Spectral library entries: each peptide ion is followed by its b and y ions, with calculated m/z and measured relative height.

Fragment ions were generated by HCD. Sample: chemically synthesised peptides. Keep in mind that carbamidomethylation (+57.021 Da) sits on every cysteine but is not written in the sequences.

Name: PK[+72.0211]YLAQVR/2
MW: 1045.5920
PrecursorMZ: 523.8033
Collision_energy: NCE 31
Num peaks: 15
175.119 19 y(1)
237.145 1 y(4)++
274.187 3 y(2)
298.176 50 b(2)
402.246 7 y(3)
461.239 16 b(3)
473.283 19 y(4)
475.277 5 y(7)++
574.324 3 b(4)
586.367 32 y(5)
645.361 3 b(5)
749.430 100 y(6)
773.419 2 b(6)
872.488 1 b(7)
949.547 37 y(7)

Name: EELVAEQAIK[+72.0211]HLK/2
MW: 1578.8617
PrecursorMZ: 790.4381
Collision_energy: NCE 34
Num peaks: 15
147.113 14 y(1)
259.092 100 b(2)
260.197 7 y(2)
372.177 74 b(3)
397.256 48 y(3)
471.245 10 b(4)
597.372 41 y(4)
604.854 11 y(10)++
710.456 22 y(5)
781.493 22 y(6)
909.552 20 y(7)
1038.594 35 y(8)
1109.631 99 y(9)
1208.700 29 y(10)
1321.784 10 y(11)

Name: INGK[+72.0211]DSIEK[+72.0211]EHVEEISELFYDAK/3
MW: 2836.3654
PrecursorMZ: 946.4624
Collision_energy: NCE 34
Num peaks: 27
147.113 79 y(1)
218.150 100 y(2)
228.134 53 b(2)
285.156 44 b(3)
333.177 57 y(3)
485.272 8 b(4)
496.240 77 y(4)
643.309 48 y(5)
756.393 31 y(6)
800.415 10 b(7)
885.435 11 y(7)
954.965 25 y(15)++
972.467 50 y(8)
1019.486 44 y(16)++
1076.028 13 y(17)++
1085.551 32 y(9)
1119.544 47 y(18)++
1177.058 53 y(19)++
1214.594 24 y(10)
1305.626 28 y(21)++
1343.637 75 y(11)
1362.648 13 y(22)++
1395.675 12 b(11)
1442.705 37 y(12)
1494.743 27 b(12)
1579.764 27 y(13)
1708.807 18 y(14)

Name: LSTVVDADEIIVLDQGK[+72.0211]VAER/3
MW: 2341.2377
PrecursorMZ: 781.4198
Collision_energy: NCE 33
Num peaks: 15
175.119 40 y(1)
201.123 26 b(2)
304.162 16 y(2)
375.199 41 y(3)
401.239 7 b(4)
474.267 29 y(4)
674.383 15 y(5)
731.405 58 y(6)
859.463 58 y(7)
930.441 23 b(9)
974.490 100 y(8)
1043.526 24 b(10)
1087.574 70 y(9)
1186.643 39 y(10)
1299.727 27 y(11)

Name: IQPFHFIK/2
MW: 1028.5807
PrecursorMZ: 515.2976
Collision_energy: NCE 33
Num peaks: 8
147.113 10 y(1)
242.150 34 b(2)
260.197 3 y(2)
394.726 14 y(6)++
407.265 10 y(3)
544.324 20 y(4)
691.393 10 y(5)
788.445 100 y(6)

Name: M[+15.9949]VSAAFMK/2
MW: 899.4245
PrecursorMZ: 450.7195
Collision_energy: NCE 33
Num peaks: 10
147.113 65 y(1)
247.111 22 b(2)
278.153 66 y(2)
334.143 7 b(3)
425.222 45 y(3)
476.217 4 b(5)
496.259 32 y(4)
567.296 17 y(5)
654.328 100 y(6)
753.396 13 y(7)

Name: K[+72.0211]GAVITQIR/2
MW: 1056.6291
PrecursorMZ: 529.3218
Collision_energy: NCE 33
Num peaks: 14
175.119 31 y(1)
258.145 38 b(2)
288.203 5 y(2)
315.700 1 y(5)++
329.182 100 b(3)
416.262 7 y(3)
428.250 15 b(4)
442.266 3 b(8)++
517.309 46 y(4)
541.334 1 b(5)
630.393 83 y(5)
729.462 84 y(6)
800.499 62 y(7)
857.520 98 y(8)

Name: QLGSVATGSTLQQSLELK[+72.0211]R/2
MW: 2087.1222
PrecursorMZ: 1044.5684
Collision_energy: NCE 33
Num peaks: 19
175.119 47 y(1)
242.150 22 b(2)
299.171 15 b(3)
375.235 22 y(2)
386.203 13 b(4)
488.319 30 y(3)
617.362 19 y(4)
730.446 16 y(5)
817.478 30 y(6)
945.536 26 y(7)
1073.595 36 y(8)
1186.679 34 y(9)
1287.727 24 y(10)
1374.759 22 y(11)
1431.780 90 y(12)
1532.828 100 y(13)
1603.865 68 y(14)
1702.933 14 y(15)
1846.987 15 y(17)

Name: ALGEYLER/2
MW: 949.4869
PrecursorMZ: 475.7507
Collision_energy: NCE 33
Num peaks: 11
175.119 16 y(1)
185.128 14 b(2)
242.150 3 b(3)
290.658 1 y(4)++
304.162 4 y(2)
371.193 1 b(4)
417.246 7 y(3)
580.309 25 y(4)
709.352 7 y(5)
766.373 100 y(6)
879.457 4 y(7)

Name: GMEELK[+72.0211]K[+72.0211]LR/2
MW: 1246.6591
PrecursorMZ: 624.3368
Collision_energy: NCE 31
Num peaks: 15
175.119 100 y(1)
189.069 77 b(2)
288.203 53 y(2)
318.112 18 b(3)
344.721 7 y(4)++
401.263 4 y(5)++
447.154 9 b(4)
465.785 2 y(6)++
488.319 76 y(3)
537.281 1 b(8)++
595.826 6 y(8)++
688.435 62 y(4)
801.519 68 y(5)
930.562 66 y(6)
1059.604 38 y(7)

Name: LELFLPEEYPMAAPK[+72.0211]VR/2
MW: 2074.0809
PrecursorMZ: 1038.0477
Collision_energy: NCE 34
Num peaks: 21
175.119 10 y(1)
243.134 38 b(2)
356.218 28 b(3)
471.265 1 y(8)++
503.286 8 b(4)
571.356 13 y(4)
642.393 7 y(5)
713.423 5 b(6)
713.430 5 y(6)
730.366 3 y(12)++
786.908 1 y(13)++
844.471 3 y(7)
941.524 44 y(8)
1104.587 17 y(9)
1233.630 9 y(10)
1362.665 6 b(11)
1362.672 6 y(11)
1433.702 4 b(12)
1459.725 100 y(12)
1572.809 9 y(13)
1719.877 2 y(14)

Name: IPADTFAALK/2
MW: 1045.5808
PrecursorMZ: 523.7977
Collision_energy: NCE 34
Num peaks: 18
147.113 23 y(1)
211.144 8 b(2)
260.197 9 y(2)
275.173 1 y(5)++
282.181 2 b(3)
331.234 8 y(3)
397.208 1 b(4)
402.271 9 y(4)
467.256 100 y(9)++
498.256 1 b(5)
549.340 7 y(5)
645.324 1 b(6)
650.387 16 y(6)
716.361 2 b(7)
765.414 48 y(7)
787.398 5 b(8)
836.451 71 y(8)
933.504 32 y(9)

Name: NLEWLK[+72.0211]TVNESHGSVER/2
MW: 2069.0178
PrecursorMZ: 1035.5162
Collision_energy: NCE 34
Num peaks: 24
175.119 15 y(1)
228.134 72 b(2)
304.162 5 y(2)
357.177 70 b(3)
403.230 5 y(3)
490.262 9 y(4)
543.256 21 b(4)
547.283 26 y(5)
656.340 13 b(5)
684.342 15 y(6)
707.850 7 y(12)++
764.392 7 y(13)++
771.374 32 y(7)
857.431 5 y(14)++
900.417 14 y(8)
921.953 4 y(15)++
978.495 4 y(16)++
1014.460 58 y(9)
1113.528 48 y(10)
1214.576 100 y(11)
1414.692 78 y(12)
1527.776 48 y(13)
1713.855 24 y(14)
1842.898 4 y(15)